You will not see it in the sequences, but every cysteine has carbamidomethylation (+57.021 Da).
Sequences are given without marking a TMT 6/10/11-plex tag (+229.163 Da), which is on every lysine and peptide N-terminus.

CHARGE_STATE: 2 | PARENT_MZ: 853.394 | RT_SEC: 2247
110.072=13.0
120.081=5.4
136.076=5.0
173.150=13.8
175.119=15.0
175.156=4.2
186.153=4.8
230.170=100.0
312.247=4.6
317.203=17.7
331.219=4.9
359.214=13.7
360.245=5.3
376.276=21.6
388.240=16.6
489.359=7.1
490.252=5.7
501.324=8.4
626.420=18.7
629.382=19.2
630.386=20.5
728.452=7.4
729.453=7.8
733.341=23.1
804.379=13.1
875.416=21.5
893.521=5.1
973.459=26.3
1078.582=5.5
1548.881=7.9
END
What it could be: {"EMQDAAMFYTNR": "99%"}
Mods: only the fixed ones; Molecular formula: C70[13C]4H113N18[15N]O23S2; Monoisotopic mass: 1704.7803 Da; Cleavages seen: 6 of 11; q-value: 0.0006; Protein match: Adenylyl cyclase-associated protein (cap1, Q6YBS2); Position in protein: 153-164; Species: Danio rerio; Stretches of unproven order: Q3-D4, M7-N11
Fragment assignments:
120.081 → immonium F
136.076 → immonium Y
175.119 → y1
230.170 → whole tag
331.219 → a1
359.214 → b1
490.252 → b2
733.341 → b4
804.379 → b5
875.416 → b6
973.459 → y8
Further peaks fit a co-eluting peptide: SALQVYADHLK [z=2] - y1 376.276, b2 388.240, y2 489.359, b3 501.324, y3 626.420, b4 629.382, b5 728.452

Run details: The sample under study is from Danio rerio. Sample details: material: testis; time: 21 days exposure. The protease here was trypsin. Tandem mass spectra were obtained on Q Exactive.